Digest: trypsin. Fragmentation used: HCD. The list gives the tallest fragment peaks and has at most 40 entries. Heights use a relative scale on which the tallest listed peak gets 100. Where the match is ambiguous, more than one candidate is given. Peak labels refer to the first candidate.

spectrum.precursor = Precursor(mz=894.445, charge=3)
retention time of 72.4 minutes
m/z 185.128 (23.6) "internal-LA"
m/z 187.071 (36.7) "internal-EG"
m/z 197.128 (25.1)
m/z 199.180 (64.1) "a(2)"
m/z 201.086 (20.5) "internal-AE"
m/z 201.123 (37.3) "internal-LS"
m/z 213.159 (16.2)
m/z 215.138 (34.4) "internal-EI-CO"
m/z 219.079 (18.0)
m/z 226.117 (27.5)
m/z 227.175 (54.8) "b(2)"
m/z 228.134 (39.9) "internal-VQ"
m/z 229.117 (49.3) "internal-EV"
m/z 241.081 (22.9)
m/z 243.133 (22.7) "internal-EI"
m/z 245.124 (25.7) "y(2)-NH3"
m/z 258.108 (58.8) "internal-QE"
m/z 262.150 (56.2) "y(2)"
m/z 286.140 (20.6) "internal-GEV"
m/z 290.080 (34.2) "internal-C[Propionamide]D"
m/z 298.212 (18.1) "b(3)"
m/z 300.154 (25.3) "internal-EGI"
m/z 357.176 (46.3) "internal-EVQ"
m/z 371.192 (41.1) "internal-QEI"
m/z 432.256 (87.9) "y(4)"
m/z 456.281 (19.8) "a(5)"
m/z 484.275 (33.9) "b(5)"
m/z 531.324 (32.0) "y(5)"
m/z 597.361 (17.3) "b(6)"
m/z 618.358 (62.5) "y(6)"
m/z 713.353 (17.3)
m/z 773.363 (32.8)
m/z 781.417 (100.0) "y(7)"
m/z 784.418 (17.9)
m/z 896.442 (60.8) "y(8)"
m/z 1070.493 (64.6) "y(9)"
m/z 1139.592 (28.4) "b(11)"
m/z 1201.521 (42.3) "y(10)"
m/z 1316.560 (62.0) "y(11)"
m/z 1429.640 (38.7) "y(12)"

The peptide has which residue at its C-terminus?
Arginine, i.e. R.

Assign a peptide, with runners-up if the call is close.
ILAEGIGEVQEIIDMC[Propionamide]DYSVGLSR
Estimated confidence: high

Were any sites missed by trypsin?
Zero missed sites.